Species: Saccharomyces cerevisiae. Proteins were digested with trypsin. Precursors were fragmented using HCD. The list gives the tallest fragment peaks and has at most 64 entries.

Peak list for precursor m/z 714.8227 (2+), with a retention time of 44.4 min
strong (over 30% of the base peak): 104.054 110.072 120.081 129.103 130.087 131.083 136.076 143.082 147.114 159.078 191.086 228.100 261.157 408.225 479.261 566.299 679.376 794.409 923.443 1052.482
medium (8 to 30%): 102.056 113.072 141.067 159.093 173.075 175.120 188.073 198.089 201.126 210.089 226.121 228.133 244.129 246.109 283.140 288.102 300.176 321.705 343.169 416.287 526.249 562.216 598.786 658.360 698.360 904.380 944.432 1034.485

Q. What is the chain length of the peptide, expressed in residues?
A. The peptide has 13 residues.

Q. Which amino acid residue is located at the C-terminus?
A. Lysine [K].

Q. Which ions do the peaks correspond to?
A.
y1 147.11
y2 261.16
y3 408.23
y4 479.26
y5 566.30
y6 679.38
y7 794.41
y8 923.44
y9 1052.48
b2 159.08
b3 246.11
y1-H2O 129.10
y1-NH3 130.09
y2-NH3 244.13
y9-H2O 1034.49
b2-H2O 141.07
b3-H2O 228.10
a2 131.08
imm. E 102.06
imm. M 104.05
imm. F 120.08

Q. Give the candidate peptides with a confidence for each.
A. ASSMEEDISAFNK
Posterior probability: 0.99

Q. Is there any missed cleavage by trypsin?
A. Missed sites: 0.

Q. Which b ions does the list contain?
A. b2 and b3.

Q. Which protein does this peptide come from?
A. Putative lipoate-protein ligase A (AIM22, P47051), residues 75 to 87.